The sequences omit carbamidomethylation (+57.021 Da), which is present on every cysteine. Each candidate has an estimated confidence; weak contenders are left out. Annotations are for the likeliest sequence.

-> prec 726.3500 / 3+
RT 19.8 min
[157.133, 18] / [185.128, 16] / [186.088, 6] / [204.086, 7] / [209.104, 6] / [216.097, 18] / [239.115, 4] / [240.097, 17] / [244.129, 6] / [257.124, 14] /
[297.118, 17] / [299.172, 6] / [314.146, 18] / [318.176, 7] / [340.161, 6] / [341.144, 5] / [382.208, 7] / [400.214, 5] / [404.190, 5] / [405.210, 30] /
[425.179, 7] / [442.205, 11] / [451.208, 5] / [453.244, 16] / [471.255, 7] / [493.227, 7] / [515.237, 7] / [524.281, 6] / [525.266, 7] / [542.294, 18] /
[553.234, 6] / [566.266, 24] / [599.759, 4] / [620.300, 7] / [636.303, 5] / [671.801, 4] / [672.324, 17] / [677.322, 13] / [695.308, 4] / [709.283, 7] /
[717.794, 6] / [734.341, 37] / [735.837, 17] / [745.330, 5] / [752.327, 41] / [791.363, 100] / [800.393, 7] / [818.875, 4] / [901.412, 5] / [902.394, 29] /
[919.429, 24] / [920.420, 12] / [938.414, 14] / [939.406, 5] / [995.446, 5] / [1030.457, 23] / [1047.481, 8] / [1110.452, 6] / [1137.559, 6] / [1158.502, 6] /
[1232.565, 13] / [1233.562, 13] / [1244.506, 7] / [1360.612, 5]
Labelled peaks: 318.176 -> y3, 405.210 -> y4, 620.300 -> y6, 677.322 -> y7, 734.341 -> y8, 791.363 -> y9, 919.429 -> y10, 1047.481 -> y11, 1232.565 -> y13, 1360.612 -> y14, 185.128 -> b2, 299.172 -> b3, 400.214 -> b4, 471.255 -> b5, 542.294 -> b6, 244.129 -> y2-NH3, 901.412 -> y10-H2O, 902.394 -> y10-NH3, 451.208 -> y10-H2O^2, 1030.457 -> y11-NH3, 515.237 -> y11-H2O^2, 1158.502 -> y12-NH3, 671.801 -> y14-H2O^2, 735.837 -> y15-H2O^2, 382.208 -> b4-H2O, 453.244 -> b5-H2O, 524.281 -> b6-H2O, 525.266 -> b6-NH3, 800.393 -> b8-NH3, 157.133 -> a2, 186.088 -> int. QG, 216.097 -> int. NT, 257.124 -> int. QQ, 314.146 -> int. QQG, 404.190 -> int. FQQ, 442.205 -> int. QQGQ, 1233.562 -> y13 M+1
Interpretation: ALNTAAFQQGQQQGGGSQSGNK [99%]
PTMs: none; Chemical formula: C88H141N31O34; Theoretical neutral mass: 2176.0257 Da; Matched intensity: 68%; Bonds covered: 15 of 21; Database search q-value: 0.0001; Species: Nezara viridula; Neutral mass: 2176.028 Da; Residues whose order the peaks leave open: A1-L2, F7-Q8, G10-Q11, S17-Q18, G20-K22

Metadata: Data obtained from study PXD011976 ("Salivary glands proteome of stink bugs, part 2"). The sample was taken from Nezara viridula. Recorded for this sample: material: salivary glands; sex and stage: mature female; extract: soluble protein extract, trypsin digest. The enzyme used for digestion was trypsin. The experiment used Q Exactive Plus as its mass spectrometer.